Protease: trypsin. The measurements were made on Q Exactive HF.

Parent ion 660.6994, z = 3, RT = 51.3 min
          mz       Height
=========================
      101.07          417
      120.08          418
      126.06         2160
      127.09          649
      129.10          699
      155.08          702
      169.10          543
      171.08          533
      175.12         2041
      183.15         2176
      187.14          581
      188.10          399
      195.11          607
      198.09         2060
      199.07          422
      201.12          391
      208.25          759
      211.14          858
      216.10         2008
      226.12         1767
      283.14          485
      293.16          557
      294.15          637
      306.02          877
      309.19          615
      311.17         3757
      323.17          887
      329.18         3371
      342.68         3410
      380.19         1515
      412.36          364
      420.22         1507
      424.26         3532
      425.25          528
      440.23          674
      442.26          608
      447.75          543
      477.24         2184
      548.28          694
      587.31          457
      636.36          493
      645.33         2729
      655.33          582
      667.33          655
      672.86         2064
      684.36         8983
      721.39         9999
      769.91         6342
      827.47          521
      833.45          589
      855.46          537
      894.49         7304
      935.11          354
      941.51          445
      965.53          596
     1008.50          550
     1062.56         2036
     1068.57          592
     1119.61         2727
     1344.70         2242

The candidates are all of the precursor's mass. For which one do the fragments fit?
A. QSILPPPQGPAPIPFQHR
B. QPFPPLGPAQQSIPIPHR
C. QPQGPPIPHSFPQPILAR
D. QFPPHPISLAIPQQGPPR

Choice A, QSILPPPQGPAPIPFQHR. The counts of b and y ions that match are 17 for A, 2 for B, 2 for C and 1 for D.

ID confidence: near certain, 99%
Peak labels: 175.12 y1; 440.23 y3; 587.31 y4; 684.36 y5; 342.68 y5 2+; 894.49 y7; 447.75 y7 2+; 965.53 y8; 1119.61 y10; 1344.70 y12; 672.86 y12 2+; 721.39 y13 2+; 769.91 y14 2+; 216.10 b2; 329.18 b3; 442.26 b4; 636.36 b6; 667.33 y5-NH3; 198.09 b2-H2O; 199.07 b2-NH3; 311.17 b3-H2O; 424.26 b4-H2O; 1068.57 b11-H2O; 101.07 a1; 188.10 a2; 127.09 GP-CO internal; 155.08 GP internal; 169.10 PA internal; 183.15 LP-CO internal; 195.11 PP internal; 201.12 SI internal; 211.14 LP internal; 226.12 PQ internal; 283.14 PQG internal; 323.17 PPQ internal; 380.19 PPQG internal; 420.22 PPPQ internal; 477.24 PPPQG internal; 548.28 PPQGPA internal; 120.08 imm F